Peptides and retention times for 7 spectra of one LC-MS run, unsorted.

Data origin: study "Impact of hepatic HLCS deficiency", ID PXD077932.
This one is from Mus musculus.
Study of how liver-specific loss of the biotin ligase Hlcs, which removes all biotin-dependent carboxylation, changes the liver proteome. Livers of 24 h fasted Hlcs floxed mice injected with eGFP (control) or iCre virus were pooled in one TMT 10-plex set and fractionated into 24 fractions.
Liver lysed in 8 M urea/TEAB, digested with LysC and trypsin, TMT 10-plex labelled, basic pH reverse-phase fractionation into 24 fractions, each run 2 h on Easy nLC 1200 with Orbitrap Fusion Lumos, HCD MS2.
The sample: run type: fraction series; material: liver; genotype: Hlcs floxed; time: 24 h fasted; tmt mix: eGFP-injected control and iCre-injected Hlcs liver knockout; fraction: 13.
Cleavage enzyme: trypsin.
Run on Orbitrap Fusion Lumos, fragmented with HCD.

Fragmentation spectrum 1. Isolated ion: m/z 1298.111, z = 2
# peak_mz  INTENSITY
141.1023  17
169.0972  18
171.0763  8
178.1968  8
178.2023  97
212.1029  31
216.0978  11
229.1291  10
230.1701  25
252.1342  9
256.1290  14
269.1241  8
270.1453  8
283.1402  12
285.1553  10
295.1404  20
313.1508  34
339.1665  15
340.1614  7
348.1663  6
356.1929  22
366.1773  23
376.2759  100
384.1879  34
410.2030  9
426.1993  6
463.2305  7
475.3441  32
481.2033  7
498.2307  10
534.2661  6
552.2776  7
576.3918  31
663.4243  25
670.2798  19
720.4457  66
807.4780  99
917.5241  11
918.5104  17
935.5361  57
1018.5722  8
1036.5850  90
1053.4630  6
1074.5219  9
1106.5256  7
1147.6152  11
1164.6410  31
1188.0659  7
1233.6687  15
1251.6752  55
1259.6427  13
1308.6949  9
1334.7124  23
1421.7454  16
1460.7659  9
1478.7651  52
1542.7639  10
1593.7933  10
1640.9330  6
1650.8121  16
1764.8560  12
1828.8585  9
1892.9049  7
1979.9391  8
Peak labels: a2 = 141.1023, b2 = 169.0972, internal-PN = 212.1029, internal-NT = 216.0978, whole tag = 230.1701, internal-TPA-18 = 252.1342, internal-PAS = 256.1290, internal-TPA = 270.1453, b3 = 283.1402, internal-PNT-18 = 295.1404, internal-PNT = 313.1508, a4 = 356.1929, b4-18 = 366.1773, y1 = 376.2759, b4 = 384.1879, internal-PNTP = 410.2030, b5-18 = 463.2305, y2 = 475.3441, internal-PASGAN = 498.2307, b6-18 = 534.2661, b6 = 552.2776, y3 = 576.3918, y4 = 663.4243, y5 = 720.4457, y6 = 807.4780, y7-18 = 917.5241, y7-17 = 918.5104, y7 = 935.5361, y8-18 = 1018.5722, y8 = 1036.5850, b12 = 1053.4630, y21-64^2+ = 1074.5219, y21^2+ = 1106.5256, y9-17 = 1147.6152, y9 = 1164.6410, y10-18 = 1233.6687, y10 = 1251.6752, y11-64 = 1334.7124, y12-64 = 1421.7454, y13-64 = 1478.7651, y13 = 1542.7639, y14-64 = 1593.7933, y15-64 = 1650.8121, y16-64 = 1764.8560, y16 = 1828.8585, y18-64 = 1892.9049, y19-64 = 1979.9391
ID: APNTPASGANGDGSM(ox)SQTQSGSTVK(tmt)
Assignment confidence: 99%
RT (min): 22.7

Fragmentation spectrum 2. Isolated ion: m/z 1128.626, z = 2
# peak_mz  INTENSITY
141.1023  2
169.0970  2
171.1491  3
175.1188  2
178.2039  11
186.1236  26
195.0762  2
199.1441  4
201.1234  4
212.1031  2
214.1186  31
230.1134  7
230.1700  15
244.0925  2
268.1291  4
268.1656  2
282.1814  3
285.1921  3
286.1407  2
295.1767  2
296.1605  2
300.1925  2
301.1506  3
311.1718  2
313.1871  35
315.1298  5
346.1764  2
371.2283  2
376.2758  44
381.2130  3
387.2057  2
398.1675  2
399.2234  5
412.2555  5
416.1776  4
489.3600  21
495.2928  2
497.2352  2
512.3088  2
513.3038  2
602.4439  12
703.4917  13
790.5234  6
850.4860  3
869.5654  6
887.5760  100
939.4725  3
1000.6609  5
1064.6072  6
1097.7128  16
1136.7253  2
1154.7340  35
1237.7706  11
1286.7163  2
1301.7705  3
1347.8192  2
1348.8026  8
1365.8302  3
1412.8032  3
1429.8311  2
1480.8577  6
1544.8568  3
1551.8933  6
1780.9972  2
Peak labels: internal-VV-28 = 171.1491, a2 = 186.1236, internal-VV = 199.1441, internal-VT = 201.1234, internal-TQ-18 = 212.1031, b2 = 214.1186, internal-TQ = 230.1134, whole tag = 230.1700, internal-DQ = 244.0925, internal-PST-18 = 268.1291, internal-GPL = 268.1656, internal-VVT-18 = 282.1814, a3 = 285.1921, internal-PST = 286.1407, b3-18 = 295.1767, b3-17 = 296.1605, internal-VVT = 300.1925, internal-TQA = 301.1506, b3 = 313.1871, internal-QAD = 315.1298, y1 = 376.2758, internal-LPST = 399.2234, b4 = 412.2555, internal-TQAD = 416.1776, y2 = 489.3600, b5-18 = 495.2928, internal-PSTLI = 512.3088, b5 = 513.3038, y3 = 602.4439, y4 = 703.4917, y5 = 790.5234, y6-18 = 869.5654, y6 = 887.5760, y7 = 1000.6609, y8 = 1097.7128, y9-18 = 1136.7253, y9 = 1154.7340, y10-64 = 1237.7706, y10 = 1301.7705, y11-64 = 1365.8302, y11-17 = 1412.8032, y11 = 1429.8311, y12-64 = 1480.8577, y12 = 1544.8568, y13-64 = 1551.8933, y15-64 = 1780.9972
ID: NVVVTQADQM(ox)GPLPSTLIK(tmt)
Assignment confidence: 99%
RT (min): 59.5

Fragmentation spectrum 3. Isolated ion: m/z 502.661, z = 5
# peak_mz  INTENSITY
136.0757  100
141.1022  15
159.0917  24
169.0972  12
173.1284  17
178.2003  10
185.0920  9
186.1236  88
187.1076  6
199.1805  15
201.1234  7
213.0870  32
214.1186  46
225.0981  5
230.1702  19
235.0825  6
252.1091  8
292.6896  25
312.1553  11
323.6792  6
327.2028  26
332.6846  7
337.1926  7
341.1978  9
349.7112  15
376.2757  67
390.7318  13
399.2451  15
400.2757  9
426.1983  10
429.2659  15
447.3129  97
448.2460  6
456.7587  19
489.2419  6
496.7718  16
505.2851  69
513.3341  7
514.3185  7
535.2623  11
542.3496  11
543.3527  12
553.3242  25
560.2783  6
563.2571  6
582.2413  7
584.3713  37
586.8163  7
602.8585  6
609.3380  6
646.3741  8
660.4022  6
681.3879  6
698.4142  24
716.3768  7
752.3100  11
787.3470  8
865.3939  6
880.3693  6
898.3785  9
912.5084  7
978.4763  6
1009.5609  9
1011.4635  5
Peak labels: Imm-Y = 136.0757, Imm-W = 159.0917, internal-PD-28 = 185.0920, a2 = 186.1236, internal-PD = 213.0870, b2 = 214.1186, internal-HS = 225.0981, whole tag = 230.1702, internal-NH = 252.1091, y3^2+ = 292.6896, internal-PDV = 312.1553, b3 = 327.2028, y7^3+ = 337.1926, y4-17^2+ = 341.1978, y4^2+ = 349.7112, y1 = 376.2757, y5-17^2+ = 390.7318, y5^2+ = 399.2451, internal-PDVN = 426.1983, y2 = 447.3129, y6-17^2+ = 448.2460, y6^2+ = 456.7587, y7-17^2+ = 496.7718, y7^2+ = 505.2851, internal-PDVNH = 563.2571, y3 = 584.3713, y8^2+ = 586.8163, b5-17 = 609.3380, y4-17 = 681.3879, y4 = 698.4142, y6 = 912.5084, y7 = 1009.5609
ID: NVIIWGNHSSTQYPDVNHAK(tmt)
Assignment confidence: 99%
RT (min): 48.9

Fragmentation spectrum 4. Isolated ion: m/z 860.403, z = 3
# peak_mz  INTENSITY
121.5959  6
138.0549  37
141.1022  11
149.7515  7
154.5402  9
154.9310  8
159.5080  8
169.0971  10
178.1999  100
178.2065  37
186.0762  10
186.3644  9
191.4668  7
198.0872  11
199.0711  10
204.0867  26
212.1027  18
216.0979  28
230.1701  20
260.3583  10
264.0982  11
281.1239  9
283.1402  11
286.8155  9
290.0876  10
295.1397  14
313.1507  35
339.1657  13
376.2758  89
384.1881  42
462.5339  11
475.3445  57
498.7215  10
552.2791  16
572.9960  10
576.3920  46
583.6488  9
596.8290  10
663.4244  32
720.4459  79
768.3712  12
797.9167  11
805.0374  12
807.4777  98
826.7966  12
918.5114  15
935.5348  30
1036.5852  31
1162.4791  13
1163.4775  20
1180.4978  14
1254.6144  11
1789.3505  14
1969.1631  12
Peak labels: a2 = 141.1022, b2 = 169.0971, internal-NT-18 = 198.0872, internal-PN = 212.1027, internal-NT = 216.0979, whole tag = 230.1701, b3 = 283.1402, internal-PNT-18 = 295.1397, internal-PNT = 313.1507, y1 = 376.2758, b4 = 384.1881, y2 = 475.3445, b6 = 552.2791, y3 = 576.3920, y4 = 663.4244, y5 = 720.4459, y6 = 807.4777, y7-17 = 918.5114, y7 = 935.5348, y8 = 1036.5852, b14-17 = 1180.4978
ID: APNTPASGANGDGSMSQTQSGSTVK(tmt)
Assignment confidence: 90%
RT (min): 24.2

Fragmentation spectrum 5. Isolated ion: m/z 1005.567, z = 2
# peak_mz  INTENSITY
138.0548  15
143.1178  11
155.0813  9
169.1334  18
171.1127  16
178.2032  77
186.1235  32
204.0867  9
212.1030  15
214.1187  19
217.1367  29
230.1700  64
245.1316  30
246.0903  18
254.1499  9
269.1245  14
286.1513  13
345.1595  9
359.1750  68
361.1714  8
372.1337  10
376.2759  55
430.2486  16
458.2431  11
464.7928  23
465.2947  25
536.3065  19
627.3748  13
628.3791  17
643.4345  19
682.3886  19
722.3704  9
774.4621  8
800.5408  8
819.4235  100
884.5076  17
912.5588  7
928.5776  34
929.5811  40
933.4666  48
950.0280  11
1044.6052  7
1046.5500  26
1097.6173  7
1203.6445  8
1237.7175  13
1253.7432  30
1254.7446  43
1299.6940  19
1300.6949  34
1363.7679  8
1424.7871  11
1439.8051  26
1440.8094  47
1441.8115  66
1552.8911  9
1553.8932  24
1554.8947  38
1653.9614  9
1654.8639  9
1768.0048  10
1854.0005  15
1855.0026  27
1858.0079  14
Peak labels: a2 = 217.1367, whole tag = 230.1700, b2 = 245.1316, internal-MNV = 345.1595, b3 = 359.1750, y1 = 376.2759, a4 = 430.2486, b4 = 458.2431, y9^2+ = 627.3748, y4 = 643.4345, y6 = 928.5776, y6 isotope = 929.5811, y9 = 1253.7432, y9 isotope = 1254.7446, y11 = 1439.8051, y12 = 1552.8911
ID: IMNVIGEPIDERGPIK(tmt)
Assignment confidence: 99%
RT (min): 56.7

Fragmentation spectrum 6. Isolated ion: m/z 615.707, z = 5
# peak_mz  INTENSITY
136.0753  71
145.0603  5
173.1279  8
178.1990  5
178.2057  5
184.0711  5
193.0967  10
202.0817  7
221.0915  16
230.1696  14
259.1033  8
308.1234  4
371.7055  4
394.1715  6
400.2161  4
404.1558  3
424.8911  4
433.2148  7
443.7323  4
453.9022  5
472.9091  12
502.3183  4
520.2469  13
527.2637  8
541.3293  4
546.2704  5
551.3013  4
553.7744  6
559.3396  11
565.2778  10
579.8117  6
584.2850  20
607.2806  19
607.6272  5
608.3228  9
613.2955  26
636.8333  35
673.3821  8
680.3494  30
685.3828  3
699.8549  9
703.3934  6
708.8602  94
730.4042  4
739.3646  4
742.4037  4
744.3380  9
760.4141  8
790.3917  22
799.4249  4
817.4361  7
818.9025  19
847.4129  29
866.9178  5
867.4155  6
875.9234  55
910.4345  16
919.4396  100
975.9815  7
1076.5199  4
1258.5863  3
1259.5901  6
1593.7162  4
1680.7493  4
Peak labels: Imm-Y = 136.0753, internal-GS = 145.0603, internal-GSG-18 = 184.0711, a2 = 193.0967, internal-GSG = 202.0817, b2 = 221.0915, whole tag = 230.1696, internal-GSGG = 259.1033, b3 = 308.1234, b5-18 = 404.1558, y12^3+ = 424.8911, y5 = 433.2148, y13^3+ = 453.9022, y14^3+ = 472.9091, internal-GSK(tmt) = 502.3183, y6 = 520.2469, y15^3+ = 527.2637, y16^3+ = 546.2704, y9^2+ = 551.3013, b11-18^2+ = 553.7744, internal-GGSK(tmt) = 559.3396, y17^3+ = 565.2778, y10^2+ = 579.8117, y18^3+ = 584.2850, y7 = 607.2806, y11^2+ = 608.3228, y19^3+ = 613.2955, y12^2+ = 636.8333, y13^2+ = 680.3494, y14-18^2+ = 699.8549, y14^2+ = 708.8602, b16-18^2+ = 739.3646, y8 = 744.3380, y15^2+ = 790.3917, y16^2+ = 818.9025, y17^2+ = 847.4129, y18-18^2+ = 866.9178, y18-17^2+ = 867.4155, y18^2+ = 875.9234, y19-18^2+ = 910.4345, y19^2+ = 919.4396, y20^2+ = 975.9815, y23^2+ = 1076.5199
ID: YGSGGGSK(tmt)GGSISGGGYGSGGGK(tmt)HSSGGGSR
Assignment confidence: 99%
RT (min): 22.2

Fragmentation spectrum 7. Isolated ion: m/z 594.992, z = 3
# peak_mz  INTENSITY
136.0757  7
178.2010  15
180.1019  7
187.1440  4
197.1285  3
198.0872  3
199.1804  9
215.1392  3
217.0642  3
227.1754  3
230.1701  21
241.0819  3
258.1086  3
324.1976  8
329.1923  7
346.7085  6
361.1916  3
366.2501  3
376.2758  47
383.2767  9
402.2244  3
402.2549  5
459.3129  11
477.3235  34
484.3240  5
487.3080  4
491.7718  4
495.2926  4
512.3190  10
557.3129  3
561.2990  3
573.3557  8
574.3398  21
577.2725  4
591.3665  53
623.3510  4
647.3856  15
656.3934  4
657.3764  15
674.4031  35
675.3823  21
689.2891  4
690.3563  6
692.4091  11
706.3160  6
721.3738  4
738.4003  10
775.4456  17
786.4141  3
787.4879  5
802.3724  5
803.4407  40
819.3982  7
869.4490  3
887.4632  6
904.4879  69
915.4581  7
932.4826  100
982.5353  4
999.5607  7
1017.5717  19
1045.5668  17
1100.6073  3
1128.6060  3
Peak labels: Imm-Y = 136.0757, a2 = 199.1804, b2 = 227.1754, whole tag = 230.1701, internal-QE = 258.1086, b5-18^2+ = 329.1923, y4-17^2+ = 361.1916, b3-17 = 366.2501, y1 = 376.2758, b3 = 383.2767, b6^2+ = 402.2244, y2-18 = 459.3129, y2 = 477.3235, a4 = 484.3240, b4-17 = 495.2926, b4 = 512.3190, y3-18 = 573.3557, y3-17 = 574.3398, internal-REYQ = 577.2725, y3 = 591.3665, a5 = 647.3856, b5-18 = 657.3764, y4-64 = 674.4031, b5 = 675.3823, y4-17 = 721.3738, y4 = 738.4003, a6 = 775.4456, b6-17 = 786.4141, y5-64 = 787.4879, b6 = 803.4407, a7 = 904.4879, b7-17 = 915.4581, b7 = 932.4826, a8 = 1017.5717, b8 = 1045.5668, b9-64 = 1128.6060
ID: LLREYQELM(ox)NTK(tmt)
Assignment confidence: 99%
RT (min): 43.6